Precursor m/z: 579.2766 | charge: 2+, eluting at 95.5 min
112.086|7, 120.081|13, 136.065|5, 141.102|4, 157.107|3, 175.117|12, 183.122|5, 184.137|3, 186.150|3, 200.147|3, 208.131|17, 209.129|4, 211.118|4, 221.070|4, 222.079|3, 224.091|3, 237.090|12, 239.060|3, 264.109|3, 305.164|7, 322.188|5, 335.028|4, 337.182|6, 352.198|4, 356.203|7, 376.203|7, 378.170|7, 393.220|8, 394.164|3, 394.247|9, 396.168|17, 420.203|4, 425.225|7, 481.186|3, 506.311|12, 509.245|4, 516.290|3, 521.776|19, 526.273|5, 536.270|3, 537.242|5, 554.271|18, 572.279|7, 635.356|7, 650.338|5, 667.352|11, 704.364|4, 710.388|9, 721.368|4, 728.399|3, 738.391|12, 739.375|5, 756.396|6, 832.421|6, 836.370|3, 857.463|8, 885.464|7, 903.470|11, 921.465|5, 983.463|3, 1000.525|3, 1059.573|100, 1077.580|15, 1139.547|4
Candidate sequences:
#1 RAQS(+79.97)EIAFR (firm, 99%)
PTMs: phosphorylation on S4
Formula: C46H77N16O17P
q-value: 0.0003
Stretches of unproven order: R1-Q3
Marked peaks:
* 554.27 = b5-98
* 120.08 = immonium F
* 738.39 = b7-98
* 506.31 = y4
* 175.12 = y1
* 903.47 = y8-98
* 667.35 = b6-98
* 393.22 = y3
* 425.23 = b4-98
* 885.46 = b8-98
* 305.16 = y2-17
* 356.20 = b3
* 376.20 = y3-17
* 112.09 = immonium R-17
* 635.36 = y5
* 832.42 = y7-98
* 322.19 = y2
* 704.36 = y6-98
* 211.12 = b2-17
* 200.15 = a2
* 836.37 = b7
* 157.11 = y1-18

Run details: Sample details: organism: Physcomitrella patens. The protease here was trypsin. Instrument of acquisition: TripleTOF 5600.